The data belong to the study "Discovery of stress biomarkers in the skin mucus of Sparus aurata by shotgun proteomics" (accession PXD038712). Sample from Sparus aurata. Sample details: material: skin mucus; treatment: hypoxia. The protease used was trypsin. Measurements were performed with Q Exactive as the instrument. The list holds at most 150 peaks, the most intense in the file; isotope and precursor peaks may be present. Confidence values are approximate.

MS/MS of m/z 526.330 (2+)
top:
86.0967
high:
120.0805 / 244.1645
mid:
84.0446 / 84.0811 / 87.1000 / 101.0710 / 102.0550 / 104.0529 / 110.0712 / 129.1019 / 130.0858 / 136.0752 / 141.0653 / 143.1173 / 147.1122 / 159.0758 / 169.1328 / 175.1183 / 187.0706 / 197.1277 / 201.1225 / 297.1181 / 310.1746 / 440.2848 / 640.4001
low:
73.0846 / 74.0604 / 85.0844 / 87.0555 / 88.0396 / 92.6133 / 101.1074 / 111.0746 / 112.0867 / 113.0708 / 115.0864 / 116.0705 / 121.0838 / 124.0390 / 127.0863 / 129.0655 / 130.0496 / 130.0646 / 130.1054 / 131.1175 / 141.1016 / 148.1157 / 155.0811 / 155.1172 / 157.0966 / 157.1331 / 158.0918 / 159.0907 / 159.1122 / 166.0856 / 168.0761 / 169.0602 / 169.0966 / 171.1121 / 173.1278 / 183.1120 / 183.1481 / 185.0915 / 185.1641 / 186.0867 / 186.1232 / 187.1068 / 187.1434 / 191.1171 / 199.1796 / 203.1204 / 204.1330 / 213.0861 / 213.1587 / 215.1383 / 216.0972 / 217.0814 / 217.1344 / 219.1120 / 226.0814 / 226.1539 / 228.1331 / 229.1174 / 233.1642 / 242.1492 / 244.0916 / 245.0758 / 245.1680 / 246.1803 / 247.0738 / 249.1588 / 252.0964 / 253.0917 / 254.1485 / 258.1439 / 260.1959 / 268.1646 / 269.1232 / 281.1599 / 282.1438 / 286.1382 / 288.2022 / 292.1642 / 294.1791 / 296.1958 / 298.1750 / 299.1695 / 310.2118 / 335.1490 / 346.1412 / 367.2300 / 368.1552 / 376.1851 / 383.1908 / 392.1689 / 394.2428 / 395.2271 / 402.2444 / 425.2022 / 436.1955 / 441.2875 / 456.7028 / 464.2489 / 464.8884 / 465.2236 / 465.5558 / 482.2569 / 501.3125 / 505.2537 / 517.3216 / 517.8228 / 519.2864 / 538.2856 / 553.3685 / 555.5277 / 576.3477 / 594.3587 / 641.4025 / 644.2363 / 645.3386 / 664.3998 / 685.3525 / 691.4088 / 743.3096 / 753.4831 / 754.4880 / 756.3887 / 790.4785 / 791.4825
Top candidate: QGLLSLPVPK (very strong)
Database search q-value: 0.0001
Species: Sparus aurata
Measured neutral mass: 1050.645 Da
Order taken from the database: Q1-G2, P7-V8
Ion assignments: 147.1122 is y1, 244.1645 is y2, 440.2848 is y4, 553.3685 is y5, 640.4001 is y6, 753.4831 is y7, 186.0867 is b2, 299.1695 is b3, 129.1019 is y1-18, 130.0858 is y1-17, 226.1539 is y2-18, 168.0761 is b2-18, 169.0602 is b2-17, 281.1599 is b3-18, 282.1438 is b3-17, 394.2428 is b4-18, 395.2271 is b4-17, 482.2569 is b5-17, 594.3587 is b6-18, 691.4088 is b7-18, 790.4785 is b8-18, 101.0710 is a1, 158.0918 is a2, 517.3216 is precursor-18^2, 294.1791 is internal-PVP, 298.1750 is internal-SLP, 310.2118 is internal-LPV, 84.0446 is Imm-Q-17, 84.0811 is Imm-K-17, 86.0967 is Imm-L/I, 101.1074 is Imm-K, 85.0844 is Imm-K-17+i, 87.1000 is Imm-L/I+i, 148.1157 is y1+i, 245.1680 is y2+i, 441.2875 is y4+i, 517.8228 is precursor-18^2+i, 641.4025 is y6+i, 754.4880 is y7+i, 791.4825 is b8-18+i